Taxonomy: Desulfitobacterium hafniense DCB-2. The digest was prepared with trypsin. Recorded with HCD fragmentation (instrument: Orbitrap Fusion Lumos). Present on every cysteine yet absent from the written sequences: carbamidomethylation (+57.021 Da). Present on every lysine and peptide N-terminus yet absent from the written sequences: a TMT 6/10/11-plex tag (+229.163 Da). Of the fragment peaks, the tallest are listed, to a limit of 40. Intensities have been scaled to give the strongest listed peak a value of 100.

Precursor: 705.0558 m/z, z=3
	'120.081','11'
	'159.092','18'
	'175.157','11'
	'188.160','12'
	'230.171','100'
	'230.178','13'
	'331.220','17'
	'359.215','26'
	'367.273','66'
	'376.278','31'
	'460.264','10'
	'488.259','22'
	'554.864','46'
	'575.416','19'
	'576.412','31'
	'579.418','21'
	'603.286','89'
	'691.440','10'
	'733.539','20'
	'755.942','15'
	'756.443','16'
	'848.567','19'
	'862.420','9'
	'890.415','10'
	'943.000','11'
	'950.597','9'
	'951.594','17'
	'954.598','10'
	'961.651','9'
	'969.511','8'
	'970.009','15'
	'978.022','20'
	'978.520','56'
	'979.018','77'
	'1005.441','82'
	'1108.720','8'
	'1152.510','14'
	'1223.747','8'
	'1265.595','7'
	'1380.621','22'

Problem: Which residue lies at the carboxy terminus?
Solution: Lysine (K)

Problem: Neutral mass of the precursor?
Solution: Result 2112.146 Da; calc: (m/z − 1.00728) × 3.

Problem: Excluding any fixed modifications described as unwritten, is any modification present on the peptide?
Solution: None to report.

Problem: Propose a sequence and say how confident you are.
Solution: EEDTWDFIDKK - firm, 99%

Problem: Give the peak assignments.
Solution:
230.171  whole tag
603.286  b3
1005.441  b6
367.273  y2++
554.864  y5++
376.278  y1
359.215  b1
488.259  b2
1380.621  b9
733.539  y2
848.567  y3
159.092  imm W
331.220  a1
756.443  y8++ isotope
755.942  y8++
1152.510  b7
120.081  imm F
460.264  a2
890.415  b5
862.420  a5
961.651  y4
1108.720  y5
1223.747  y6
1265.595  b8

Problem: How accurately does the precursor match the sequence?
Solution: Taking 705.0522 as the calculated m/z, the error equals +5.1 ppm.

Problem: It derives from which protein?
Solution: L-lactate permease (Dhaf_3391, B8G2Q9), residues 303 to 313.

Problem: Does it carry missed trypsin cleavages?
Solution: 1; cleavage was missed after K10.